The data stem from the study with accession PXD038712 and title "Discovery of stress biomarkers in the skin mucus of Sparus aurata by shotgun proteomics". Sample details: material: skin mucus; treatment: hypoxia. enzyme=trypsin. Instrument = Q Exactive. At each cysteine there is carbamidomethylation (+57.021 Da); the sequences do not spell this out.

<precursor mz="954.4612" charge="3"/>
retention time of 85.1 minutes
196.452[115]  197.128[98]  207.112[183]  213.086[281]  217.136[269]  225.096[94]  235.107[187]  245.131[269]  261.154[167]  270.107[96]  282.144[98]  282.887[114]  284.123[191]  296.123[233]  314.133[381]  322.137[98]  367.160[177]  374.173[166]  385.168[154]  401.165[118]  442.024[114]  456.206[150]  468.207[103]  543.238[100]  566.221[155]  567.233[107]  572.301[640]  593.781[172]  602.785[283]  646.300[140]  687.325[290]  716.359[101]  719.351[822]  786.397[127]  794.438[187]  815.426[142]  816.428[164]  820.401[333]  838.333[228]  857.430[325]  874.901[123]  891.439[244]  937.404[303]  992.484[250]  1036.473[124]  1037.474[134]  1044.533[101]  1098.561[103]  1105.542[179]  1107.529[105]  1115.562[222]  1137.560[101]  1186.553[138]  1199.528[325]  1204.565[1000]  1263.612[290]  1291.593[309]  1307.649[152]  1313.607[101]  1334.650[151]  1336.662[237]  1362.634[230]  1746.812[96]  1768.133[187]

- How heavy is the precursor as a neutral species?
  The value is 2860.362 Da, the product of (m/z − 1.00728) and 3.

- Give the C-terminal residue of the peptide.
  Lysine, K.

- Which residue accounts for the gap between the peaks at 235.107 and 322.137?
  A residue mass of 87.032, that of serine (S), matches the observed gap of 87.030.

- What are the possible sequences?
  AYSPPSLVQTAPDTAASPDTATPTSDATK
Reliability: near certain
Also possible: none close

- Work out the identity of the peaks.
  y12 (1204.57), y7 (719.35), internal PDT (314.13), y8 (820.40), y13 (1291.59), y12++ (602.79), y10 (992.48), y9 (891.44), internal PDT-H2O (296.12), y14 (1362.63), b11 (1115.56), internal APD (284.12), b2 (235.11), a2 (207.11), y12-H2O++ (593.78), internal TAPD (385.17), internal PDTAA (456.21), b8 (815.43), y13++ (646.30), y12-H2O (1186.55), internal SPDT (401.17), b10 (1044.53), b7 (716.36), internal PDTAAS (543.24), internal SPP (282.14), b3 (322.14)
Another precursor seems to contribute: TDQSYLYVVSNAGCSDK [z=2] - y5 (566.22), y8 (838.33), y9 (937.40), y10 (1036.47), y11 (1199.53)